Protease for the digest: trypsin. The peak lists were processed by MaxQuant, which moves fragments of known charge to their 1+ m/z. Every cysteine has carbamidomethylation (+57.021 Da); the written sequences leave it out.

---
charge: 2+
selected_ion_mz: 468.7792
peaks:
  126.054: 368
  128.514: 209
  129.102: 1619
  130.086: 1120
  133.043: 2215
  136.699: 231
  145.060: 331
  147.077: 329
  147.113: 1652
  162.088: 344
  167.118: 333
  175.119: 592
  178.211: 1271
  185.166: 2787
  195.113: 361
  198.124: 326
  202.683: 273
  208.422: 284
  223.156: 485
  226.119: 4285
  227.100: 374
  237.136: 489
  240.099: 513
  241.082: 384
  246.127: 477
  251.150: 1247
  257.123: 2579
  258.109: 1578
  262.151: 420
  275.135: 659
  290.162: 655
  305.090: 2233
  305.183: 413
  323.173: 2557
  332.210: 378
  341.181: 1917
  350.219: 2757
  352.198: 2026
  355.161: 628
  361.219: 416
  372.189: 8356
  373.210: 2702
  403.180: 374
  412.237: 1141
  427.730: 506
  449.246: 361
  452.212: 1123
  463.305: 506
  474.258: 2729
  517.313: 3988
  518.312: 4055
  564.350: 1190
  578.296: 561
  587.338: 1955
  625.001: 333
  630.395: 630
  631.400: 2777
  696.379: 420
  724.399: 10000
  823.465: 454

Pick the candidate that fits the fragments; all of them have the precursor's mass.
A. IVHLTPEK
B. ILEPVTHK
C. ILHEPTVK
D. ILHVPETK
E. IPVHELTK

(A)
Matching the b and y ions to the spectrum gives 10 for A, 3 for B, 3 for C, 5 for D and 3 for E.

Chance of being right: 0.99
Marked peaks:
- 129.10: y(1)-H2O
- 130.09: y(1)-NH3
- 147.11: y(1)
- 185.17: a(2)
- 332.21: b(3)-H2O
- 350.22: b(3)
- 352.20: int. HLT
- 373.21: y(3)
- 412.24: y(7)++
- 463.31: b(4)
- 474.26: y(4)
- 564.35: b(5)
- 587.34: y(5)
- 724.40: y(6)
- 823.47: y(7)